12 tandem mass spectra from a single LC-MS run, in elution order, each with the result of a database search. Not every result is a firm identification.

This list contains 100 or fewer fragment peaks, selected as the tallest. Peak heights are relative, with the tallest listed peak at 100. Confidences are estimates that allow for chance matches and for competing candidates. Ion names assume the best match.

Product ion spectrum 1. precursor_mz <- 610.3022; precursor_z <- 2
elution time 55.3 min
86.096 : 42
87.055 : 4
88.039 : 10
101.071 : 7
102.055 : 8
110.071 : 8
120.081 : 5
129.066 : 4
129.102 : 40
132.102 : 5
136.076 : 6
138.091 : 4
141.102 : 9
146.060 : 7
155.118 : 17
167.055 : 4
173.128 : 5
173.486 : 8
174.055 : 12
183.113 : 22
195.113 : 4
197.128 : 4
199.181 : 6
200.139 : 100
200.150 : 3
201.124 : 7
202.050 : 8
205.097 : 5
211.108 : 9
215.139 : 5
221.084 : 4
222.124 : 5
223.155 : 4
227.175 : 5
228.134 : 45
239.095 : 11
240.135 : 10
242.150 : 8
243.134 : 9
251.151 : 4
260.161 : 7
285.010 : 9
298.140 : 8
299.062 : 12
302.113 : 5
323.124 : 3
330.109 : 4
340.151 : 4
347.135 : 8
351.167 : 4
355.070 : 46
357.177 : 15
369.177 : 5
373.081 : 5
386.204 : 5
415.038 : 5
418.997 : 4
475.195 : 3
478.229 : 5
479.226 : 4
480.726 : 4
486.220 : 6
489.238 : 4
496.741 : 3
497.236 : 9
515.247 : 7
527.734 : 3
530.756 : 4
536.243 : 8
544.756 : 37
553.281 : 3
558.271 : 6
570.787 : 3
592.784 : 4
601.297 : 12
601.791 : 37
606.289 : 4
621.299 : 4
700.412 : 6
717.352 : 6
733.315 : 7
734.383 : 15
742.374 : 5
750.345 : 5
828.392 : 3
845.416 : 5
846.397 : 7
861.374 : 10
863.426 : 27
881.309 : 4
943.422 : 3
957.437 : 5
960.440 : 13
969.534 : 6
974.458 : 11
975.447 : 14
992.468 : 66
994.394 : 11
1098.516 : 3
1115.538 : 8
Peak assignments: none made
Plausible peptides: no reliable match

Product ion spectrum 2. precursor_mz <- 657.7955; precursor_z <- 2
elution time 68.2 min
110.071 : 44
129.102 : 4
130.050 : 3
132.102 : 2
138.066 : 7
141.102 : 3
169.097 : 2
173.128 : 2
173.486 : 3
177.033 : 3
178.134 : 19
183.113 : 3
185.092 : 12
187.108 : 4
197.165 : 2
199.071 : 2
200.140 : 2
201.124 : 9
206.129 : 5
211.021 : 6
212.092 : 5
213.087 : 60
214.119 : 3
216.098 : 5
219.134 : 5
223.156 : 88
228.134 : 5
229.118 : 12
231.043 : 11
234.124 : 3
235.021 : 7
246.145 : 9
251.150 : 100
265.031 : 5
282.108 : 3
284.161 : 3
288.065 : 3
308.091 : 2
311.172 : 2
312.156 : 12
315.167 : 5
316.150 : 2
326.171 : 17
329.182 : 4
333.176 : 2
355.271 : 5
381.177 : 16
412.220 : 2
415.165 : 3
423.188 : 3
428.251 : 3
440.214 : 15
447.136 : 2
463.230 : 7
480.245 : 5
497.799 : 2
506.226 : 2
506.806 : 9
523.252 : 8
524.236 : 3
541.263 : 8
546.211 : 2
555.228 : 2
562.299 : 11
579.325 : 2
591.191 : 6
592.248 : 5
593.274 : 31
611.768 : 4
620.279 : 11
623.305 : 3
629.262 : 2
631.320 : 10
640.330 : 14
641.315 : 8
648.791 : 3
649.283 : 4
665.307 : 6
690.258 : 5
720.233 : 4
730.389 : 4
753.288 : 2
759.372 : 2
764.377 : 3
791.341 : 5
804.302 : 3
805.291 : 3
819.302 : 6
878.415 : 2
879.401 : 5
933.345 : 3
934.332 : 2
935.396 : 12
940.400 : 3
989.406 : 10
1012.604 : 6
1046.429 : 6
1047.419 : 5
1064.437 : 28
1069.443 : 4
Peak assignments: none made
Plausible peptides: unidentified

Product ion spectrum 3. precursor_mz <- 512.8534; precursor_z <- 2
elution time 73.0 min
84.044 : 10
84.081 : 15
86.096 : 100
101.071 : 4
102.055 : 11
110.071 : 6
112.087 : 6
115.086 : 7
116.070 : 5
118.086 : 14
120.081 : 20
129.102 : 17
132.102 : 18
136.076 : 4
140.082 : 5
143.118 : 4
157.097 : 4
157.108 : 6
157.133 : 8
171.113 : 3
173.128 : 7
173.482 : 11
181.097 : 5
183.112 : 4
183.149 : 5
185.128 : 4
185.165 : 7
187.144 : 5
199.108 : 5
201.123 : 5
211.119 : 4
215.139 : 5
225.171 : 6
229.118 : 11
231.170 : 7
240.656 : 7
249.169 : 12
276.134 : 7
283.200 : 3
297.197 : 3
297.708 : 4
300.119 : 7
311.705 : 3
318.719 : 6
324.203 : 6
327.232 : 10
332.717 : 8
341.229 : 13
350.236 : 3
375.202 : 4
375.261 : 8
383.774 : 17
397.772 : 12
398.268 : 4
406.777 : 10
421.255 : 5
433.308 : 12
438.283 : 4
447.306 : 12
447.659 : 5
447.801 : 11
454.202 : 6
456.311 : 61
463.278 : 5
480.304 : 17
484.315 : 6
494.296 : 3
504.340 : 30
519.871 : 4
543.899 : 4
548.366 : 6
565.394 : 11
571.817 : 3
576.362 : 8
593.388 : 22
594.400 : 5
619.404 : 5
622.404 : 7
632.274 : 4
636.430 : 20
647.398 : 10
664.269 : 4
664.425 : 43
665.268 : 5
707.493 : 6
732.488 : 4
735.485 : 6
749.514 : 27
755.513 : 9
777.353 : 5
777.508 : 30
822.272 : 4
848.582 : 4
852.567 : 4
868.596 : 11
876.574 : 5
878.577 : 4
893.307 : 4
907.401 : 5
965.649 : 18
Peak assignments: 86.096 [L/I immonium]; 112.087 [R-NH3 immonium]; 132.102 [y1]; 231.170 [y2]; 240.656 [b4-NH3++]; 249.169 [b4++]; 297.197 [b5-NH3++]; 324.203 [b3-NH3]; 332.717 [b6-NH3++]; 341.229 [b3]; 397.772 [b7++]; 447.306 [b8++]; 480.304 [b4-NH3]; 504.340 [parent-NH3++]; 593.388 [b5-NH3]; 664.425 [b6-NH3]; 755.513 [y7]; 777.508 [b7-NH3]; 868.596 [y8]; 876.574 [b8-NH3]
Plausible peptides:
  RLARLALVL (confident)
PTMs: none | Molecular formula: C47H89N15O10 | Theoretical neutral mass: 1023.6917 Da | Precursor error: +0.5 ppm

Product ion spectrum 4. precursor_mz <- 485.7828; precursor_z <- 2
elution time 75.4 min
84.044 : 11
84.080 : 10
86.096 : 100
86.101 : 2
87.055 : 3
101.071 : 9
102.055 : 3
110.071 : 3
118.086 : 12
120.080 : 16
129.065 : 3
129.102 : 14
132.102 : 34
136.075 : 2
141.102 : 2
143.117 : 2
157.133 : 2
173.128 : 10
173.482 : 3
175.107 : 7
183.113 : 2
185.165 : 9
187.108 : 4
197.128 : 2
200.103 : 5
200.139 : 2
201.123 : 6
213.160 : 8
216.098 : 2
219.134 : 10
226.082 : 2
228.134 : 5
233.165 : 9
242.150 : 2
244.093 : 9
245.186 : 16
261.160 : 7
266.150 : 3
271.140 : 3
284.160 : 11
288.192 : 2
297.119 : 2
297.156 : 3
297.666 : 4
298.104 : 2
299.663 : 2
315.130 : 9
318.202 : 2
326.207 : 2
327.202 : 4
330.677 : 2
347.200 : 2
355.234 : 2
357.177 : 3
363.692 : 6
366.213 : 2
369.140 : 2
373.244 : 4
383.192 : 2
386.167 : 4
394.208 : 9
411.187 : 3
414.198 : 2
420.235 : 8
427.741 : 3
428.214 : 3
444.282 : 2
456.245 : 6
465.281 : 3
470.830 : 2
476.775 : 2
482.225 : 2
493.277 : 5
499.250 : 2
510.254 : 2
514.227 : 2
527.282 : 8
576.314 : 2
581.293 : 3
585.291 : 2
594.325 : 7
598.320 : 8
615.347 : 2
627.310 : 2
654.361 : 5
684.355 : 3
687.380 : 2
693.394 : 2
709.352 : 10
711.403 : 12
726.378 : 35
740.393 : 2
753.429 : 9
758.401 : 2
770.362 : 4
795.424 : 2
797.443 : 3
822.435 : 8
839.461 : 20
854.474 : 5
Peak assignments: 84.044 [E-H2O immonium]; 86.096 [L/I immonium]; 87.055 [N immonium]; 101.071 [Q immonium]; 102.055 [E immonium]; 132.102 [y1]; 185.165 [a2]; 200.103 [int(AQ)]; 200.139 [int(LN-CO)]; 213.160 [b2]; 216.098 [int(NE-CO)]; 226.082 [int(NE-H2O)]; 228.134 [int(LN)]; 242.150 [int(QI)]; 244.093 [int(NE)]; 245.186 [y2]; 271.140 [int(AAQ)]; 297.119 [int(NEA-H2O)]; 315.130 [int(NEA)]; 327.202 [b3]; 355.234 [y3-H2O]; 357.177 [int(LNE)]; 373.244 [y3]; 386.167 [int(NEAA)]; 428.214 [int(LNEA)]; 444.282 [y4]; 456.245 [b4]; 476.775 [parent-H2O++]; 510.254 [b5-NH3]; 527.282 [b5]; 581.293 [b6-NH3]; 598.320 [b6]; 709.352 [b7-NH3]; 726.378 [b7]; 740.393 [y7-H2O]; 758.401 [y7]; 822.435 [b8-NH3]; 839.461 [b8]
Plausible peptides:
  VLNEAAQIL (confident)
PTMs: none | Molecular formula: C43H75N11O14 | Theoretical neutral mass: 969.5495 Da | Precursor error: +1.6 ppm
Another precursor seems to contribute: FLPPAQVTV [z=2] - 118.086 [y1]; 219.134 [y2]; 261.160 [b2]; 318.202 [y3]; 654.361 [b6]; 711.403 [y7]; 753.429 [b7]; 854.474 [b8]

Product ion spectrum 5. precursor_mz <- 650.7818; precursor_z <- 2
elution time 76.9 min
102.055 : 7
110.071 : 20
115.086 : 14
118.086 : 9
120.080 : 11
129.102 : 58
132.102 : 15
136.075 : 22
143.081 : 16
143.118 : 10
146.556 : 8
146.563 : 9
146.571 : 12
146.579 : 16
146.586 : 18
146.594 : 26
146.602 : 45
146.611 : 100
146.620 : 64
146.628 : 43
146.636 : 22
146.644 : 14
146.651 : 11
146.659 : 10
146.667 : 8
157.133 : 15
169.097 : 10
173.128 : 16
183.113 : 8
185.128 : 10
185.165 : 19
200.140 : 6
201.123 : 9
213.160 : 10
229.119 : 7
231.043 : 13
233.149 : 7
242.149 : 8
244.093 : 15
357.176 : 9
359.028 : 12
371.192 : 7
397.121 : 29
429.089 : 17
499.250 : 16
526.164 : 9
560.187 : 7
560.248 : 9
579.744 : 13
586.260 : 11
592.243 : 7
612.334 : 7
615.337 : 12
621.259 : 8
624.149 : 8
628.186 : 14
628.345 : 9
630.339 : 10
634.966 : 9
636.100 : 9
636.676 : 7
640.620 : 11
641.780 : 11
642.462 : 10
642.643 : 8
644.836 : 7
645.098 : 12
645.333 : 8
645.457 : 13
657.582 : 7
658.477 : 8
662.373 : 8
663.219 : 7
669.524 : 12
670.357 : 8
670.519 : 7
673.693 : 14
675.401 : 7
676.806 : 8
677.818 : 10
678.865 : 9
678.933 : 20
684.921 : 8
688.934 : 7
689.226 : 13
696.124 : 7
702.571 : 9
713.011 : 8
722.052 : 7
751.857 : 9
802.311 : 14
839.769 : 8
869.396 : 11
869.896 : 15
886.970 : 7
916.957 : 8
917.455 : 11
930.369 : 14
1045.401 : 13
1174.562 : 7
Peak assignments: none made
Plausible peptides: no confident match

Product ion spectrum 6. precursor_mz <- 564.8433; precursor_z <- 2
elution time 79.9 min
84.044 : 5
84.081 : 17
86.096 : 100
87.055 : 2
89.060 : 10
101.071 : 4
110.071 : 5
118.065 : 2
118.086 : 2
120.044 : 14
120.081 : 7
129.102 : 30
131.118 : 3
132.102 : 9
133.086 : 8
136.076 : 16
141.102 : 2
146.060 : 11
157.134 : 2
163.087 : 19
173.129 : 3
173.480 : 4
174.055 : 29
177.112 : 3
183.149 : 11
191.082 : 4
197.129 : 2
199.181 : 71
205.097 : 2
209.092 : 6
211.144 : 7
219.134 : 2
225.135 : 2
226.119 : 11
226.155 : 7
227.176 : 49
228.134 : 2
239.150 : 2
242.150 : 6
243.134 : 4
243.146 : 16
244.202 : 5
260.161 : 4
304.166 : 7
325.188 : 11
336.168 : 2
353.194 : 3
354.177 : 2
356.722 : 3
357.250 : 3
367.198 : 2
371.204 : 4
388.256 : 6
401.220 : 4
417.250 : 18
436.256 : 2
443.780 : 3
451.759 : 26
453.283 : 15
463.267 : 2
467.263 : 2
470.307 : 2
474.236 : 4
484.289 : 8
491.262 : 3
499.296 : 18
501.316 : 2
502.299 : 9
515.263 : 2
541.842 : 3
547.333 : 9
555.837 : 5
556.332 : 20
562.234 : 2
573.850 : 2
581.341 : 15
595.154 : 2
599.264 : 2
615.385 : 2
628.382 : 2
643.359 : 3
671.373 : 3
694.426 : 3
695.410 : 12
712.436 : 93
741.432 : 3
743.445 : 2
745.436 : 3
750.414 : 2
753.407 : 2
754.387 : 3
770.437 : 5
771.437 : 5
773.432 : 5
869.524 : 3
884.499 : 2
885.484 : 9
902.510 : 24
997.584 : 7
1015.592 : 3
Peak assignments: 84.044 [E-H2O immonium]; 86.096 [L/I immonium]; 101.071 [Q immonium]; 120.081 [F immonium]; 132.102 [y1]; 183.149 [int(LP-CO)]; 199.181 [a2]; 211.144 [int(LP)]; 227.176 [b2]; 242.150 [int(LQ)]; 417.250 [y3]; 451.759 [y7++]; 484.289 [b4-H2O]; 499.296 [b8++]; 502.299 [b4]; 555.837 [parent-H2O++]; 556.332 [parent-NH3++]; 615.385 [b5]; 694.426 [b6-H2O]; 695.410 [b6-NH3]; 712.436 [b6]; 884.499 [y7-H2O]; 885.484 [y7-NH3]; 902.510 [y7]; 997.584 [b8]; 1015.592 [y8]
Plausible peptides:
  ILQFLPERI (leaning)

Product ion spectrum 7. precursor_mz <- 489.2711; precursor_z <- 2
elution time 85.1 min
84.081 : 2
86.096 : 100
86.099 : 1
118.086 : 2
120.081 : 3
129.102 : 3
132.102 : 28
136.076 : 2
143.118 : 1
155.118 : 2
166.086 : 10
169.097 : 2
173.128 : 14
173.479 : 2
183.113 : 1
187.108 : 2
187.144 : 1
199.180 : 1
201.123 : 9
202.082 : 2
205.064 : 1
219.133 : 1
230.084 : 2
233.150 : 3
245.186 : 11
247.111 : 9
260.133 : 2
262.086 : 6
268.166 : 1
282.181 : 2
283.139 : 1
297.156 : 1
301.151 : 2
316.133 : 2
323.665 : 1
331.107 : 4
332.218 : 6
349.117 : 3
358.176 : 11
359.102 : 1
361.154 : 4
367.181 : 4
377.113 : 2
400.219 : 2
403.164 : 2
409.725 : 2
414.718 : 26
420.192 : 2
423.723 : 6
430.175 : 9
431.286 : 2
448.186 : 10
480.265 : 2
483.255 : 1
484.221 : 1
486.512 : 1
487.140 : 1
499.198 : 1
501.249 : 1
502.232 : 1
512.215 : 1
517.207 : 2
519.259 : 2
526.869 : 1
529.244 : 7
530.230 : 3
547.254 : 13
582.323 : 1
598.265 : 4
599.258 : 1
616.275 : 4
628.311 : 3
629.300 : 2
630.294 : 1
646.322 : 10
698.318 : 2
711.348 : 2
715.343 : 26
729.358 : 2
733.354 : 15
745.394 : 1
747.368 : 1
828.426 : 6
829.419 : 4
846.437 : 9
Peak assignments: 86.096 [L/I immonium]; 132.102 [y1]; 169.097 [int(SV-H2O)]; 173.128 [int(SL-CO)]; 183.113 [b2-CH4SO]; 187.108 [int(SV)]; 201.123 [int(SL)]; 202.082 [int(NS)]; 245.186 [y2]; 247.111 [b2]; 262.086 [int(M[Oxidation]N)]; 283.139 [int(NSV-H2O)]; 297.156 [b3-CH4SO]; 301.151 [int(NSV)]; 331.107 [int(M[Oxidation]NS-H2O)]; 332.218 [y3]; 349.117 [int(M[Oxidation]NS)]; 361.154 [b3]; 400.219 [int(NSVV)]; 420.192 [a4]; 430.175 [b4-H2O]; 431.286 [y4]; 448.186 [b4]; 480.265 [parent-H2O++]; 483.255 [b5-CH4SO]; 519.259 [a5]; 529.244 [b5-H2O]; 530.230 [b5-NH3]; 547.254 [b5]; 582.323 [b6-CH4SO]; 628.311 [b6-H2O]; 629.300 [b6-NH3]; 646.322 [b6]; 715.343 [b7-H2O]; 733.354 [b7]; 828.426 [b8-H2O]; 829.419 [b8-NH3]; 846.437 [b8]
Plausible peptides:
  VM[Oxidation]NSVVSLL (confident)
PTMs: oxidation on M2 | Molecular formula: C42H76N10O14S | Theoretical neutral mass: 976.5263 Da | Precursor error: +1.4 ppm

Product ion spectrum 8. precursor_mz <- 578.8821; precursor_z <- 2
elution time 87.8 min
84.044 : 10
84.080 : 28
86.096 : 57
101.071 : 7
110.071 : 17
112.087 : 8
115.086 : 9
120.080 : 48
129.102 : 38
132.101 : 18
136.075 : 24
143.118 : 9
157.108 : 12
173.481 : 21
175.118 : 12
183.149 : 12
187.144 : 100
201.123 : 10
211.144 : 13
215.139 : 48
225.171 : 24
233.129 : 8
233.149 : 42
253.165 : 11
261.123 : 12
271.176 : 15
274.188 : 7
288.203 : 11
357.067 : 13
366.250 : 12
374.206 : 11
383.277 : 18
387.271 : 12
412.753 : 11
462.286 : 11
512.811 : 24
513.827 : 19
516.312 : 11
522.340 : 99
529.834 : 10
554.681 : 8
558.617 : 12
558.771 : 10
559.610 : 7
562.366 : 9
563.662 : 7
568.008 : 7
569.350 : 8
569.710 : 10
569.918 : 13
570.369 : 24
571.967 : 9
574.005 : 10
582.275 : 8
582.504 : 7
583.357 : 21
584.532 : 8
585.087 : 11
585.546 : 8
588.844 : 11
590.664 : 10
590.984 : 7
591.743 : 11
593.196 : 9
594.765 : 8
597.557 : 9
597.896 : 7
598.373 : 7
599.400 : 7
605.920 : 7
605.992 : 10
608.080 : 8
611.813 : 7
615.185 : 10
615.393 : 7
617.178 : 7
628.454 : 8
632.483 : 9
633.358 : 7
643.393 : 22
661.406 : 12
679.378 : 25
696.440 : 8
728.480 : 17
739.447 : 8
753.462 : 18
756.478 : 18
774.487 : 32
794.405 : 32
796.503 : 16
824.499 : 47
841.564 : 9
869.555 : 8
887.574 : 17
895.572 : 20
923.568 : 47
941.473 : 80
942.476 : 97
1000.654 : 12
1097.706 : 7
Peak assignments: none made
Plausible peptides: no reliable match

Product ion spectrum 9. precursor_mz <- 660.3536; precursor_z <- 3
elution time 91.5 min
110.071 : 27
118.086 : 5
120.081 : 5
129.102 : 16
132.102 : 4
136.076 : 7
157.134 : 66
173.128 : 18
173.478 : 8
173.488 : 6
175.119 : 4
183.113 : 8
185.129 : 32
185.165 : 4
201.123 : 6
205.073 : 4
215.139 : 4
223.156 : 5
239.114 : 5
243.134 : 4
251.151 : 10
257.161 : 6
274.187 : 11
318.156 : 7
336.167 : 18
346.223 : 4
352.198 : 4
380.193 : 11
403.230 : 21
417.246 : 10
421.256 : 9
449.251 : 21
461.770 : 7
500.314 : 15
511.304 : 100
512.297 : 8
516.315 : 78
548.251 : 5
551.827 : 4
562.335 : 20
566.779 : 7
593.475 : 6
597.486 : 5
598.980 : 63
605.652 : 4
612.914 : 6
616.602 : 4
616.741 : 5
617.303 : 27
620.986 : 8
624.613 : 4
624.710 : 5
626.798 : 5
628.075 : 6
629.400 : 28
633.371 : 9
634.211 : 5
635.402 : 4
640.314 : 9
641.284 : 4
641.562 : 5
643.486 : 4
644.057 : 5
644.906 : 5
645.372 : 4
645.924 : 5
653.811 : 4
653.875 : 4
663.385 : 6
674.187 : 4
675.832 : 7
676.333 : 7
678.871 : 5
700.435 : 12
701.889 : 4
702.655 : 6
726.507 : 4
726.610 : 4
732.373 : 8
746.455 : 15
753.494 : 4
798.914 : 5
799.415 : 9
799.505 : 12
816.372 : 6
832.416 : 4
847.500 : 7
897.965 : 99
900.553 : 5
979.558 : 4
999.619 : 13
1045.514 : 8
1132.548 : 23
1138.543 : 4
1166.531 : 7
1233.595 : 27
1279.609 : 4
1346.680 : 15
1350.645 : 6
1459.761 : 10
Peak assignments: none made
Plausible peptides: no reliable match

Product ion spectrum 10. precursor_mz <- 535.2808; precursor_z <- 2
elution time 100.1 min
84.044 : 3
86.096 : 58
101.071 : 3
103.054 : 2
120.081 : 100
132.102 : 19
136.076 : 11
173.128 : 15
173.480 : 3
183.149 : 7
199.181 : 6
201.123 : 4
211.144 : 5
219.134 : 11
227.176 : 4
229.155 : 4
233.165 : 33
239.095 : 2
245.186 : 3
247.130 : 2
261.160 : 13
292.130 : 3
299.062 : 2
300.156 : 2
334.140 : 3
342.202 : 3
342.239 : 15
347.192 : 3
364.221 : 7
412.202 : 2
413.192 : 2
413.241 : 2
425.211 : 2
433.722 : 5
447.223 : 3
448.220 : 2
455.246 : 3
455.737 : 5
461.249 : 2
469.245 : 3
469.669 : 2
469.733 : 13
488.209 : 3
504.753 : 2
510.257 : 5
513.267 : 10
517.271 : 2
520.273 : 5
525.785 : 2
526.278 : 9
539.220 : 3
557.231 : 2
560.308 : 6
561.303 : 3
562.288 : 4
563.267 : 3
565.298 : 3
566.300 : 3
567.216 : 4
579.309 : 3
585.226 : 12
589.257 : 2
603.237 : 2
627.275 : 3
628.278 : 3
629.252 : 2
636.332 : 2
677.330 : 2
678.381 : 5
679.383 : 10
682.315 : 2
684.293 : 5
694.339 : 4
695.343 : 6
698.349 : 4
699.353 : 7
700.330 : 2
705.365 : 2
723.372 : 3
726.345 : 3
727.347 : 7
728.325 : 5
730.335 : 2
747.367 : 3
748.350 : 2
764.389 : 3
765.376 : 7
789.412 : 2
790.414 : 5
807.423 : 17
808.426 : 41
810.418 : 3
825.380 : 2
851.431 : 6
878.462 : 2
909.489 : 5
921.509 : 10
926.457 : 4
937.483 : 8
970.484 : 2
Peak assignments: 84.044 [Q-NH3 immonium]; 86.096 [L/I immonium]; 101.071 [Q immonium]; 120.081 [F immonium]; 132.102 [y1]; 136.076 [Y immonium]; 199.181 [a2]; 201.123 [y2-H2O]; 219.134 [y2]; 227.176 [b2]; 300.156 [int(LDA)]; 334.140 [int(DAF)]; 342.202 [b3]; 347.192 [y3]; 413.241 [b4]; 447.223 [int(LDAF)]; 510.257 [y4]; 526.278 [parent-H2O++]; 560.308 [b5]; 705.365 [b6-H2O]; 723.372 [b6]; 825.380 [y7-H2O]; 851.431 [b7]
Plausible peptides:
  LLDAFYQSL (confident)
PTMs: none | Molecular formula: C51H76N10O15 | Theoretical neutral mass: 1068.5492 Da | Precursor error: -2.0 ppm

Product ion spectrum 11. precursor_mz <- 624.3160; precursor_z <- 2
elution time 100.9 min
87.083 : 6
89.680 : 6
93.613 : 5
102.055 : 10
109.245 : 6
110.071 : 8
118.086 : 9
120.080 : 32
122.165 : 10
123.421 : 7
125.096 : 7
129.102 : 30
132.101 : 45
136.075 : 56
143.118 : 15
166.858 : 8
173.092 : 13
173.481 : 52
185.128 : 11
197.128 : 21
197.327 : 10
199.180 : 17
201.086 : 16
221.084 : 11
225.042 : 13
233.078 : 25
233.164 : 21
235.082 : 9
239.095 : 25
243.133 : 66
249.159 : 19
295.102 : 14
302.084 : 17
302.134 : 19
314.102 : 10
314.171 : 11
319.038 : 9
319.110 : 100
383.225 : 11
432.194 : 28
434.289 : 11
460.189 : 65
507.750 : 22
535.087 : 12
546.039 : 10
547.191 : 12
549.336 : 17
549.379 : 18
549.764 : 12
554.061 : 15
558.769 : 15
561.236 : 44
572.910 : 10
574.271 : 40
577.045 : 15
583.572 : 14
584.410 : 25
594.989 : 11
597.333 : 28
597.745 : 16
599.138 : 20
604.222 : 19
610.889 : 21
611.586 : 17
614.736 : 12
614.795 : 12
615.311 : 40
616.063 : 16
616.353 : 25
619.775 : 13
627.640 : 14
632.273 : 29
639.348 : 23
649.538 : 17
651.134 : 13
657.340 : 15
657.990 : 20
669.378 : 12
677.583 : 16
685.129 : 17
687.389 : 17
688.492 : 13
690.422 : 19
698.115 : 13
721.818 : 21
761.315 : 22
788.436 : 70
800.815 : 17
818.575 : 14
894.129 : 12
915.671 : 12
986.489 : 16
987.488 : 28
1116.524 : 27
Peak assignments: none made
Plausible peptides: none found

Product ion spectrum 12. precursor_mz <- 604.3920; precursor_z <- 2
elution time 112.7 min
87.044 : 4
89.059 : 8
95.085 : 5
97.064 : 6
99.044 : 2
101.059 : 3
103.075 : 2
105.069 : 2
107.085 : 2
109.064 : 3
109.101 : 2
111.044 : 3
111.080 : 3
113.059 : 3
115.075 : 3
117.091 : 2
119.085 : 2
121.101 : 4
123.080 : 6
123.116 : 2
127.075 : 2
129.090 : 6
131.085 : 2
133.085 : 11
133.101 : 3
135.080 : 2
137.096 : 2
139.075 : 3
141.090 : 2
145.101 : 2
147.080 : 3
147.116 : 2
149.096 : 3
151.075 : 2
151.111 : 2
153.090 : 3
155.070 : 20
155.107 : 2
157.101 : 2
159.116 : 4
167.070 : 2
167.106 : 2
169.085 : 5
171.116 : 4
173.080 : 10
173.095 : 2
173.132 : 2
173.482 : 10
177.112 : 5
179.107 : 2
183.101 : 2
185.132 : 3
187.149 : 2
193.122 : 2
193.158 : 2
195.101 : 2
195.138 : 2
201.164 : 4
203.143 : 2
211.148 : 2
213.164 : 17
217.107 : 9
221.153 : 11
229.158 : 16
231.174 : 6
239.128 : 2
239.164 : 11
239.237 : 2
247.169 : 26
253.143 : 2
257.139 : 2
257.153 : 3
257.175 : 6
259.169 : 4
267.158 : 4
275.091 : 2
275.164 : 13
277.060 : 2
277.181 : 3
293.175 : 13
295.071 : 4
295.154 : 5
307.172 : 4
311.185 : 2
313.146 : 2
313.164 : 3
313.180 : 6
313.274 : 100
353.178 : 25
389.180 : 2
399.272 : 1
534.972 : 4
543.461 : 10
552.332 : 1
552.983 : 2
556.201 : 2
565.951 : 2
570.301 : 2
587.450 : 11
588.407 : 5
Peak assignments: none made
Plausible peptides: none found

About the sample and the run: Sample source (organism): Homo sapiens. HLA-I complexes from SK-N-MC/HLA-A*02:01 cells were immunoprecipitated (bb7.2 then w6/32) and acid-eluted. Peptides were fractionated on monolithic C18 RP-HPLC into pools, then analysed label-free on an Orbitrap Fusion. The sample: run type: fraction series; strain: SK-N-MC expressing HLA-A*02:01; material: cells; health: Ewing sarcoma; treatment: interferon gamma; dose: 100 IU/mL; time: 24 h; extract: HLA class I peptides (bb7.2 immunoprecipitation); fraction: 1. The analysis was done without digesting the sample with a protease. Instrument used: Orbitrap Fusion. Fragmentation used: HCD.